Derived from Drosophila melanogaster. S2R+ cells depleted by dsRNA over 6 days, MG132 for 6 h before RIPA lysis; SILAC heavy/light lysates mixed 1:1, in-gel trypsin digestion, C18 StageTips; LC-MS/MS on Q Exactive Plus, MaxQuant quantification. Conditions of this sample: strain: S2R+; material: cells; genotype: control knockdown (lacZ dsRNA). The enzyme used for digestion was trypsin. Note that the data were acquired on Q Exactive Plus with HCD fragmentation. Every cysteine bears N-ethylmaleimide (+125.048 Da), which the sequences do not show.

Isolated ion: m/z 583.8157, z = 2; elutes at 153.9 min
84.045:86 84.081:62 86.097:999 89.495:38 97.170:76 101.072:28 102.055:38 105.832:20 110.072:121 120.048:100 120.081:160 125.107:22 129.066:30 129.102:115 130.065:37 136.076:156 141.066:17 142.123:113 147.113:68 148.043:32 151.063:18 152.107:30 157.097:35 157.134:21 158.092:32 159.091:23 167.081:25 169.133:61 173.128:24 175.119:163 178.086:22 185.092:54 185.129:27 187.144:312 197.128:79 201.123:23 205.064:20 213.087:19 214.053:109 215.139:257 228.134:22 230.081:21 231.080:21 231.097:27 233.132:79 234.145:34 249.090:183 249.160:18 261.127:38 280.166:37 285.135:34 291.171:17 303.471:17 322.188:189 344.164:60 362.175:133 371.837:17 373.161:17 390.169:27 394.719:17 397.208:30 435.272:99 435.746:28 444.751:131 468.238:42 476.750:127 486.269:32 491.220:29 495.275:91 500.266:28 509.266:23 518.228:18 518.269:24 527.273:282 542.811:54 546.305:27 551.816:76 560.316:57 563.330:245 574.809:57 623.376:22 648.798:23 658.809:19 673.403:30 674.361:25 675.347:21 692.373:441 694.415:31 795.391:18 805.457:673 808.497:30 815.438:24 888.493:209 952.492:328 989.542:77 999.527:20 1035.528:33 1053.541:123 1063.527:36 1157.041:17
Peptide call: ITM[Oxidation]LEQLFR
P(correct): 0.99
Close rivals: none
Chemical formula: C52H87N13O15S; Theoretical neutral mass: 1165.6165 Da; Bond coverage: 8 of 8; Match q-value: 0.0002; Species: Drosophila melanogaster; Neutral mass: 1165.617 Da; Order not fixed by the main ion series: none
Peaks accounted for: y1 = 175.119, y2 = 322.188, y3 = 435.272, y4 = 563.330, y5 = 692.373, y6 = 805.457, y7 = 952.492, y7++ = 476.750, y8 = 1053.541, y8++ = 527.273, b2 = 215.139, b3 = 362.175, y1-NH3 = 158.092, y4-NH3 = 546.305, y5-H2O = 674.361, y5-NH3 = 675.347, y6-NH3++ = 394.719, y7-CH4SO = 888.493, y7-CH4SO++ = 444.751, y7-NH3++ = 468.238, y8-CH4SO = 989.542, y8-H2O = 1035.528, y8-CH4SO++ = 495.275, y8-H2O++ = 518.269, b2-H2O = 197.128, b3-H2O = 344.164, a2 = 187.144, parent-CH4SO++ = 551.816, parent-H2O++ = 574.809, internal-TM[Oxidation]-H2O = 231.080, internal-M[Oxidation]L-CO = 233.132, internal-TM[Oxidation] = 249.090, internal-M[Oxidation]L = 261.127, internal-M[Oxidation]LE = 390.169, internal-TM[Oxidation]LE = 491.220, internal-M[Oxidation]LEQ = 518.228, imm(E-H2O) = 84.045, imm(L/I) = 86.097, imm(Q) = 101.072, imm(E) = 102.055, imm(F) = 120.081